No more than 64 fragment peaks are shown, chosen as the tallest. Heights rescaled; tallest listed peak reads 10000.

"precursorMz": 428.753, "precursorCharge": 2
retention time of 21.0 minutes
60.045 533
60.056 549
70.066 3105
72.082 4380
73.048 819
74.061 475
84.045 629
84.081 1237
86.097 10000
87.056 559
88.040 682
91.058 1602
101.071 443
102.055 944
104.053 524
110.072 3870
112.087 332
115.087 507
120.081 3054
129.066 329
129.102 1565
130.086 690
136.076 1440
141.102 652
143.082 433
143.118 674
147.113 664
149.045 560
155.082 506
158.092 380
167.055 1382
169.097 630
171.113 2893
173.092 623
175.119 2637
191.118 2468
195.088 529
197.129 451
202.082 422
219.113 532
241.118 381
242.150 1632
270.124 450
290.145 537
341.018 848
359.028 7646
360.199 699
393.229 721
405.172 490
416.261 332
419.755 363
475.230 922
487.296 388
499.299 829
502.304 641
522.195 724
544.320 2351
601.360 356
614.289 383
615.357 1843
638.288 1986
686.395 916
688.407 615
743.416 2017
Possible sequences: {"LGAAGALQR": "almost certain, 99%"}
Chemical formula: C36H65N13O11; Monoisotopic mass: 855.4926 Da; Explained intensity: 33%; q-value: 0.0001; Species: Paracoccus denitrificans; Neutral mass: 855.491 Da; Stretches of unproven order: L7-Q8
Peak assignments:
- y1+, 175.12
- y3+, 416.26
- y4+, 487.30
- y5+, 544.32
- y6+, 615.36
- y7+, 686.40
- y8+, 743.42
- b2+, 171.11
- b3+, 242.15
- y1-NH3+, 158.09
- a2+, 143.12
- immonium Q-NH3, 84.05
- immonium L/I, 86.10
- immonium Q, 101.07
- immonium R-NH3, 112.09

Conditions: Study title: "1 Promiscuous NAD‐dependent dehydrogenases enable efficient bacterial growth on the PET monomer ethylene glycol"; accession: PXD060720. The sample comes from Paracoccus denitrificans SD1. The sample: material: cells. Proteins were digested with trypsin. These are HCD spectra acquired on Orbitrap Exploris 480.